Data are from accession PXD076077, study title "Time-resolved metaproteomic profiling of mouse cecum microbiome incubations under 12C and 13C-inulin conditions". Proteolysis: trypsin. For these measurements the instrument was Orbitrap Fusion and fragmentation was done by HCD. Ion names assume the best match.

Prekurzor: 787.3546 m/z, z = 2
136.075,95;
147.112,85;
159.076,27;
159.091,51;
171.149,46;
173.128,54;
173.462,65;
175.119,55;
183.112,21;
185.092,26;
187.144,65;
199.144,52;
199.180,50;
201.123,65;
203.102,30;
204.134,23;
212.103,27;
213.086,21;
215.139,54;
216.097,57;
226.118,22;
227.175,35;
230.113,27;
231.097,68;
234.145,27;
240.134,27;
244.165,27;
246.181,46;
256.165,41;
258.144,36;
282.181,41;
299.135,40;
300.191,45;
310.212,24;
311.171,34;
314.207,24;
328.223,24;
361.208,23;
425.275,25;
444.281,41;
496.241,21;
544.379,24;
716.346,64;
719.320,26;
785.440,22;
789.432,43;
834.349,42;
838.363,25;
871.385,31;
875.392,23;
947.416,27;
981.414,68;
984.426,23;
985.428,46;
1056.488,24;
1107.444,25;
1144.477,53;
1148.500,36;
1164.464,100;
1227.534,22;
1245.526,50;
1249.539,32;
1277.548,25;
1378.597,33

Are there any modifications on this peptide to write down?
No modifications to list.

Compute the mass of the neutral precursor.
Mass (neutral) 1572.695 Da, computed as (m/z − 1.00728) × 2.

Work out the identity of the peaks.
136.075 Imm-Y
147.112 y1
173.128 a2
183.112 b2-H2O
201.123 b2
246.181 y2
311.171 b3-H2O
361.208 y3
719.320 y6
834.349 y7
838.363 b7-NH3
981.414 y8
984.426 b8
1144.477 y9
1245.526 y10

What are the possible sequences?
ISQTYFDENDDVK (prob. 0.99)

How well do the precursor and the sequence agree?
theoretical_mz=787.3545; error=+0.2 ppm.

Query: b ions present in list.
b2 and b8.

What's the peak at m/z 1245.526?
m/z: 1245.526 | Ion: y10 | Description: the last 10 residues (TYFDENDDVK), charge 1+

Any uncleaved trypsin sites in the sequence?
Count: 0.